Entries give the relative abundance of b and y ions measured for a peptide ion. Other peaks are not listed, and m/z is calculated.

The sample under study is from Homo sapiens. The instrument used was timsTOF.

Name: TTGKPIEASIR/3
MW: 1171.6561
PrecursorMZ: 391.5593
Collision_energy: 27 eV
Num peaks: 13
288.161 55 y5++
364.203 40 b7++
375.235 62 y3
393.229 50 y7++
446.272 100 y4
457.277 49 y8++
485.272 42 b5
536.311 43 y10++
575.315 84 y5
598.356 32 b6
688.399 69 y6
727.398 21 b7
785.452 53 y7

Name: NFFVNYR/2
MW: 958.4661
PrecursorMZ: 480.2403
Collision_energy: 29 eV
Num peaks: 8
262.119 7 b2
338.182 11 y2
409.187 12 b3
452.225 27 y3
551.294 79 y4
698.362 100 y5
785.362 4 b6
845.430 4 y6

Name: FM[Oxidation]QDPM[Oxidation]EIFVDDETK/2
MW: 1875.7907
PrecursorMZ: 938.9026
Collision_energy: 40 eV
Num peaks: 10
492.230 75 y4
538.197 81 b4
607.257 100 y5
706.325 75 y6
853.394 82 y7
966.478 57 y8
1024.411 46 b8
1242.556 79 y10
1339.609 83 y11
1582.694 99 y13

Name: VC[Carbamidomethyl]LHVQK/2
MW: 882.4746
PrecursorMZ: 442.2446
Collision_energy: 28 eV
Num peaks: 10
260.106 30 b2
275.171 18 y2
373.190 42 b3
374.240 74 y3
510.249 65 b4
511.299 58 y4
609.318 28 b5
624.383 100 y5
737.376 59 b6
784.413 62 y6

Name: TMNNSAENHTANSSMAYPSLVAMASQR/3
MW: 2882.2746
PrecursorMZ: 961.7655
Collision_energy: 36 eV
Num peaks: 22
233.095 27 b2
390.210 61 y3
461.247 34 y4
530.284 53 y10++
592.287 30 y5
611.816 100 y11++
663.324 23 y6
762.393 46 y7
795.817 43 b15++
831.336 61 b16++
875.477 16 y8
892.427 24 y17++
912.867 49 b17++
961.394 53 b18++
962.509 35 y9
1004.910 40 b19++
1059.562 54 y10
1110.986 12 b21++
1222.625 21 y11
1285.523 28 b12
1326.100 30 y25++
1661.664 46 b16

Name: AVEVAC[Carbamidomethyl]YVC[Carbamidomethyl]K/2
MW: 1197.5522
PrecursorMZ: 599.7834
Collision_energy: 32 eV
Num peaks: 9
300.155 86 b3
307.143 100 y2
406.212 34 y3
569.275 60 y4
630.292 39 b6
729.306 14 y5
800.343 52 y6
899.411 27 y7
1028.454 65 y8

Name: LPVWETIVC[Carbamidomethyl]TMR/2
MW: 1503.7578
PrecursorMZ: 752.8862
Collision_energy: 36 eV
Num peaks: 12
310.213 40 b3
407.207 49 y3
567.238 55 y4
625.334 80 b5
666.306 26 y5
726.382 47 b6
779.390 82 y6
839.466 97 b7
880.438 100 y7
1009.481 65 y8
1195.560 58 y9
1294.628 40 y10

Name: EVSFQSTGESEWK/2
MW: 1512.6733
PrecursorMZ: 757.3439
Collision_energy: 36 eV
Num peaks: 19
229.118 17 b2
316.150 20 b3
333.192 20 y2
462.235 31 y3
463.219 30 b4
549.267 46 y4
591.277 100 b5
678.309 14 y5
735.331 50 y6
779.357 18 b7
836.378 99 y7
923.411 85 y8
965.421 17 b9
1051.469 42 y9
1052.453 27 b10
1181.496 10 b11
1198.537 8 y10
1285.570 11 y11
1367.575 9 b12

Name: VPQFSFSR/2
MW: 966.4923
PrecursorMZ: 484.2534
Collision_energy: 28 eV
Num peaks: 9
262.151 22 y2
325.187 32 b3
409.219 16 y3
472.255 11 b4
496.251 100 y4
559.287 12 b5
643.320 84 y5
771.378 58 y6
868.431 12 y7

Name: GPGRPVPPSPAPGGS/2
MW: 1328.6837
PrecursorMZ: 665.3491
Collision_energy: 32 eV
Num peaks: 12
317.146 100 y4
368.204 22 b4
485.235 18 y6
564.325 30 b6
572.267 20 y7
661.378 21 b7
669.320 51 y8
766.373 32 y9
845.463 26 b9
865.441 39 y10
962.494 23 y11
1013.553 56 b11

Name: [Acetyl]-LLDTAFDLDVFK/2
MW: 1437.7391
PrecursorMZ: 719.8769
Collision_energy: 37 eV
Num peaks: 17
269.186 52 b2
294.181 46 y2
384.213 40 b3
393.250 63 y3
485.261 59 b4
508.277 74 y4
556.298 18 b5
621.361 44 y5
736.388 50 y6
818.393 17 b7
883.456 69 y7
931.477 22 b8
954.493 52 y8
1046.504 35 b9
1055.541 100 y9
1170.568 74 y10
1283.652 23 y11

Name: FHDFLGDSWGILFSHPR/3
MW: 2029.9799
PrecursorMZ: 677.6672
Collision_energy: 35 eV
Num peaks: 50
205.119 3 y3++
248.635 4 y4++
272.172 17 y2
274.119 3 b4++
285.135 21 b2
322.169 6 y5++
359.171 3 b6++
378.711 7 y6++
400.162 19 b3
409.231 20 y3
416.685 5 b7++
435.253 11 y7++
460.201 2 b8++
463.764 18 y8++
496.263 37 y4
547.230 15 b4
553.241 4 b9++
556.804 4 y9++
581.751 11 b10++
600.320 7 y10++
638.293 1 b11++
643.331 100 y5
657.833 1 y11++
660.314 15 b5
686.344 4 y12++
694.835 2 b12++
717.336 5 b6
742.886 4 y13++
756.415 93 y6
768.370 1 b13++
816.420 2 y14++
832.362 10 b7
869.499 11 y7
873.934 9 y15++
880.415 2 b15++
919.394 25 b8
926.521 59 y8
928.941 1 b16++
942.463 1 y16++
1105.474 1 b9
1112.600 4 y9
1162.495 25 b10
1199.632 1 y10
1275.579 9 b11
1314.659 1 y11
1371.680 2 y12
1388.663 2 b12
1484.765 1 y13
1535.732 1 b13
1622.764 1 b14

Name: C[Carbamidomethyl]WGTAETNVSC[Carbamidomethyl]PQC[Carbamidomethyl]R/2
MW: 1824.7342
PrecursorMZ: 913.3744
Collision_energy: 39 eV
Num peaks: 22
335.150 58 y2
347.117 53 b2
404.139 72 b3
505.186 42 b4
560.261 100 y4
576.224 78 b5
705.266 72 b6
720.292 45 y5
806.314 24 b7
807.324 92 y6
906.392 34 y7
920.357 55 b8
1019.425 50 b9
1020.435 66 y8
1106.457 58 b10
1121.483 22 y9
1250.525 49 y10
1266.488 15 b11
1321.562 61 y11
1422.610 25 y12
1479.631 27 y13
1665.711 16 y14